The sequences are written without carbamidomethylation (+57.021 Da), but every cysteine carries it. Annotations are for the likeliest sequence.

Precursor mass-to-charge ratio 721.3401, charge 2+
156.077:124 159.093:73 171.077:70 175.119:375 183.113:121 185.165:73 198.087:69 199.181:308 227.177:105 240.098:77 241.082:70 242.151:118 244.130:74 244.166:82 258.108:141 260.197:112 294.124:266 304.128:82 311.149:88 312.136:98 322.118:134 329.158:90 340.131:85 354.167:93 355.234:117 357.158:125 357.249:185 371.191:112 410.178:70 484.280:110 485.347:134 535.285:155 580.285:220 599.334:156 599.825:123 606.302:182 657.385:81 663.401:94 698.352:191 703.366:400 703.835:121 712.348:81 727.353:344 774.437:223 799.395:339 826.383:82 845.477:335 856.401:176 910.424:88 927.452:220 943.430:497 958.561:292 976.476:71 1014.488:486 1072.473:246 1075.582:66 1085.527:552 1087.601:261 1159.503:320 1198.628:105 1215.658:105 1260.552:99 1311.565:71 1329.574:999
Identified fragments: y1 +R at 175.119, y5 at 535.285, y6 +Y at 698.352, y7 +T at 799.395, y8 +Q at 927.452, y9 +S at 1014.488, y10 +A at 1085.527, b1 +[+42.0106]-Q at 171.077, b2 +W at 357.158, y8-NH3 at 910.424, b2-NH3 at 340.131, b3-H2O at 410.178, a2 at 329.158, W immonium at 159.093
Proposed sequence: [+42.0106]-QWASQTYSTATR
Confidence: good, 85%
Mods: acetylation on the N-terminus | Chemical formula: C62H92N18O22 | Monoisotopic mass: 1440.6634 Da | Error: +1.6 ppm | Explained intensity: 25% | Backbone bonds with an ion: 8 of 11 | Organism: Bombyx mori | Order not shown by the fragments: S8-T11

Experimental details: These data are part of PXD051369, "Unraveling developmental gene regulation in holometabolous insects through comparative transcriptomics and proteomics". The biological source of the sample is Bombyx mori. Sample details: material: whole animal; time: pupa, day 3 post-pupation; stage: pupa. Proteolysis: trypsin. How were the spectra acquired? On Orbitrap Exploris 480, using HCD.